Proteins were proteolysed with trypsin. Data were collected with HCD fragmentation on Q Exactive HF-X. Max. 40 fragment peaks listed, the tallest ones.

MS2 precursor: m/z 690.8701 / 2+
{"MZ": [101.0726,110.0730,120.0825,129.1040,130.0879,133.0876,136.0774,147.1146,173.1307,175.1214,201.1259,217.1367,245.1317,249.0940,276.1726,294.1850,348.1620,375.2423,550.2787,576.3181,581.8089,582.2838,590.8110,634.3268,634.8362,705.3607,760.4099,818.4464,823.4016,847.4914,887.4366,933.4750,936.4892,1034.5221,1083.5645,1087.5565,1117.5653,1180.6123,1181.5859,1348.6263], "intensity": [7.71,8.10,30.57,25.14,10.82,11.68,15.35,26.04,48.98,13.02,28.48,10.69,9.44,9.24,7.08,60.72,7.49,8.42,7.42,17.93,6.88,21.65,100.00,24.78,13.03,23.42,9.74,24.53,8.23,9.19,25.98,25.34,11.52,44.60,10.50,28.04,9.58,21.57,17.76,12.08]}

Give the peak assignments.
147.1146: y1 +K | 294.1850: y2 +F | 823.4016: y6 | 936.4892: y7 +L | 1083.5645: y8 +F | 1180.6123: y9 +P | 590.8110: y9^2 | 634.3268: y10^2 +S | 201.1259: b2 +LS | 1087.5565: b9 | 129.1040: y1-18 | 130.0879: y1-17 | 276.1726: y2-18 | 581.8089: y9-18^2 | 173.1307: a2 | 217.1367: int PF-28 | 245.1317: int PF | 120.0825: Imm-F

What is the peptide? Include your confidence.
1. LSPFLEREDFK (99%)
Probably mixed in: SLM[Oxidation]TDLENSSLR [z=2] - 175.1214: y1 | 348.1620: b3 | 375.2423: y3 | 576.3181: y5 | 705.3607: y6 | 818.4464: y7 | 933.4750: y8 | 1034.5221: y9